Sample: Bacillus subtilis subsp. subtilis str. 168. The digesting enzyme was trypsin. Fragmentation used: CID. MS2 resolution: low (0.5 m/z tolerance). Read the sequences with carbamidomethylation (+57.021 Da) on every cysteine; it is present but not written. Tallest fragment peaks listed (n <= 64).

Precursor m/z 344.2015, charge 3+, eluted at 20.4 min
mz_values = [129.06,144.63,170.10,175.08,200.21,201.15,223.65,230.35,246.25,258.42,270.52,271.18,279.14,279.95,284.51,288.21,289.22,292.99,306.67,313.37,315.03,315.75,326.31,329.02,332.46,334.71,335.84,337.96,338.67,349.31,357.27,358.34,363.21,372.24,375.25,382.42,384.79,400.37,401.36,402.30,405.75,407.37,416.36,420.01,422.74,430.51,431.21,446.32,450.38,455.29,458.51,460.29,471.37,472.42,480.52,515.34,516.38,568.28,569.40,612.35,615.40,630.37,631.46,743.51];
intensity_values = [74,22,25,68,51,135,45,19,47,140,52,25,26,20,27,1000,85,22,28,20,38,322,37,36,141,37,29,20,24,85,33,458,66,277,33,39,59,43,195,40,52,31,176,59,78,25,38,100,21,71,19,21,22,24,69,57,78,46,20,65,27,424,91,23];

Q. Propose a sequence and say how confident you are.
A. AKISDDIIR (confidence 99%)

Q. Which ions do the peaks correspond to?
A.
  175.08 y1
  200.21 b2
  258.42 b5++
  271.18 y2-NH3
  288.21 y2
  313.37 b3
  315.75 b6++
  372.24 b7++
  400.37 b4
  401.36 y3
  402.30 y3 isotope
  416.36 y7++
  515.34 b5
  516.38 y4
  630.37 b6
  743.51 b7

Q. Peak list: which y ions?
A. y1, y2, y3, y4 and y7.

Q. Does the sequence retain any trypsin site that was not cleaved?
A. The peptide has 1, after K2.